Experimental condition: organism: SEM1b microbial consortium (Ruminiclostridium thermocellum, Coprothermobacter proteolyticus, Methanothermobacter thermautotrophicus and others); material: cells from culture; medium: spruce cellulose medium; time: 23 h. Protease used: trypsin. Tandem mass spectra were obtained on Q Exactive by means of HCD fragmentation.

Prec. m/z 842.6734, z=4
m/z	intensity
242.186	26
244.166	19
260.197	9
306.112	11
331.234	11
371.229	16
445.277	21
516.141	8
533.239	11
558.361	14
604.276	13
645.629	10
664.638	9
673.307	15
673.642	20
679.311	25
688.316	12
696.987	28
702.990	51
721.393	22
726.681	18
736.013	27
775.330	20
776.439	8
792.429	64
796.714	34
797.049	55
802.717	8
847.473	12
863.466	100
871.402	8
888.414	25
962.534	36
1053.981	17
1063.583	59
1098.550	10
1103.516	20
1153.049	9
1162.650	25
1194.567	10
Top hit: LKEEC[Carbamidomethyl]DIPIFHDDQHGTAVVTVAAM[Dioxidation]INALK
Confidence: 90%
Mods: carbamidomethylation on C5 and dioxidation on M25
Error: +1.7 ppm
Matched intensity: 71%
Bond coverage: 18 of 29
Organism: Acetivibrio thermocellus
Neutral mass: 3366.664 Da
What each peak is: y2 (260.197), y3 (331.234), y4 (445.277), y5 (558.361), y6 (721.393), y7 (792.429), y8 (863.466), y9 (962.534), y10 (1063.583), y11 (1162.650), b2 (242.186), b3 (371.229), b6 (775.330), b7 (888.414), b9 (1098.550), b16^3 (645.629), b17^3 (679.311), b18^2 (1053.981), b18^3 (702.990), b19^2 (1103.516), b19^3 (736.013), b20^2 (1153.049), b21^3 (802.717), b21-H2O^2 (1194.567), AAM[Dioxidation] internal (306.112)